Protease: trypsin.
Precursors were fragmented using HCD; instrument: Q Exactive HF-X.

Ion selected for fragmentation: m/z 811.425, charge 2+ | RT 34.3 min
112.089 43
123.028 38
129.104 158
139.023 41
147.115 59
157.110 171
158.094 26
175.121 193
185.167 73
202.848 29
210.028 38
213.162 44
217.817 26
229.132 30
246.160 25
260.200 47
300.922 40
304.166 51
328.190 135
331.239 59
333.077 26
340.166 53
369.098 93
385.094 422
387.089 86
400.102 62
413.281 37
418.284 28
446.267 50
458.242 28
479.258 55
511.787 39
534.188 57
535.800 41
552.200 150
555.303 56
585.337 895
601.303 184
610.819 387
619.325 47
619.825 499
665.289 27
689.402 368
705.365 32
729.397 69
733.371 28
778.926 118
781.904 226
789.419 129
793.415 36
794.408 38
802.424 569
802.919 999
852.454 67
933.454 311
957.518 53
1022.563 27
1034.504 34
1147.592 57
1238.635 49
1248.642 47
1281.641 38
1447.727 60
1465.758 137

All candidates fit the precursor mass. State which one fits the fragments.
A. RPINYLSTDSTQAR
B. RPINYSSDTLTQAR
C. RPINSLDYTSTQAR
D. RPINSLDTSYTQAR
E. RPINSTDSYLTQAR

Choice B, RPINYSSDTLTQAR.

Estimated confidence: 90%
Fragment annotation:
802.919 precursor-NH3++
802.424 precursor-H2O++
689.402 y6
933.454 b8
175.121 y1
157.110 y1-H2O
1465.758 y13
1447.727 b13
1147.592 b10
1248.642 b11
112.089 immonium R-NH3
1034.504 b9
229.132 y2-NH3
458.242 y4-NH3
733.371 y13++
158.094 y1-NH3
246.160 y2